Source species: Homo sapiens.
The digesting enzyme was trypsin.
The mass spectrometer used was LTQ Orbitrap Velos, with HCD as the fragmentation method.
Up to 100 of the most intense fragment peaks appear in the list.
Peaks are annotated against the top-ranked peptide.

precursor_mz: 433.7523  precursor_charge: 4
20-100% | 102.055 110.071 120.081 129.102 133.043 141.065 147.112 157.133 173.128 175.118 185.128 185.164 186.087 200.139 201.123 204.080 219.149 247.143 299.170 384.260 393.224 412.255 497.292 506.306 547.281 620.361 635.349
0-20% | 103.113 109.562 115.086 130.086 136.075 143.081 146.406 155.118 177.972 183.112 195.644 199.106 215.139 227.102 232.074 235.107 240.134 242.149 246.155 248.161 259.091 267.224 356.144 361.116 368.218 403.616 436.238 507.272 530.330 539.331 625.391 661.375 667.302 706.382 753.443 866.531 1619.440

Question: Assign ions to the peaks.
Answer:
- 129.102: y1-H2O
- 102.055: E immonium
- 299.170: b3
- 157.133: a2
- 497.292: y4
- 110.071: H immonium
- 384.260: a4
- 412.255: b4
- 185.128: b2
- 147.112: y1
- 706.382: b13-H2O++
- 625.391: y5
- 866.531: y7
- 753.443: y6
- 130.086: y1-NH3

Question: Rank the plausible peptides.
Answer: LANLPEEVIQKGHRK [confident, 99%]

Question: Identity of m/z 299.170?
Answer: The annotation at m/z 299.170 is b3, which stands for the first 3 residues (LAN), charge 1+.